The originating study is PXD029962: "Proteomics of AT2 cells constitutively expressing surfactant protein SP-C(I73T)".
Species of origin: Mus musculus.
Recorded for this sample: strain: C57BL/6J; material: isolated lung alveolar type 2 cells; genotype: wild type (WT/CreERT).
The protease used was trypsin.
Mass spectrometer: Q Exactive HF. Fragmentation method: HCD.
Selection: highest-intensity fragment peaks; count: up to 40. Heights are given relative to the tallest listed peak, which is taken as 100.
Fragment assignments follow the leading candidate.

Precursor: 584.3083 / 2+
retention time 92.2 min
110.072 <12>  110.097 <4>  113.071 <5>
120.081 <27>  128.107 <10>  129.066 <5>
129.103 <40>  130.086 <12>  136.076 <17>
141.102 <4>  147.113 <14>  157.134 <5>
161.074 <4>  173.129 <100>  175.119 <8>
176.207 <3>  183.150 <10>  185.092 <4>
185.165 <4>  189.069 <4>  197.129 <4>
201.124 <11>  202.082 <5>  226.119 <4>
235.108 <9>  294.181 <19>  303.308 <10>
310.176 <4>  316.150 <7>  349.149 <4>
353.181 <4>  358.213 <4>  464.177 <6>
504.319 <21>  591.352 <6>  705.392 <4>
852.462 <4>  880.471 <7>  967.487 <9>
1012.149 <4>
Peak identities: 147.113 [y1 +K], 294.181 [y2 +F], 504.319 [y4 +PI], 591.352 [y5 +S], 705.392 [y6 +N], 852.462 [y7 +F], 967.487 [y8 +D], 201.124 [b2 +TV], 316.150 [b3 +D], 129.103 [y1-H2O], 130.086 [y1-NH3], 173.129 [a2], 185.092 [SP internal], 202.082 [NS internal], 349.149 [FNS internal], 358.213 [PIF internal], 464.177 [DFNS internal], 120.081 [immonium F]
Sequence: TVDFNSPIFK (0.99)
Chemical formula: C55H82N12O16
Monoisotopic mass: 1166.5972 Da
Mass error: +4.2 ppm
Intensity explained: 68%
Cleavages seen: 7 of 9
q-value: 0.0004
Protein match: Mucin-4 (Muc4, Q8JZM8)
Position in protein: 2395-2404
Observed mass: 1166.602 Da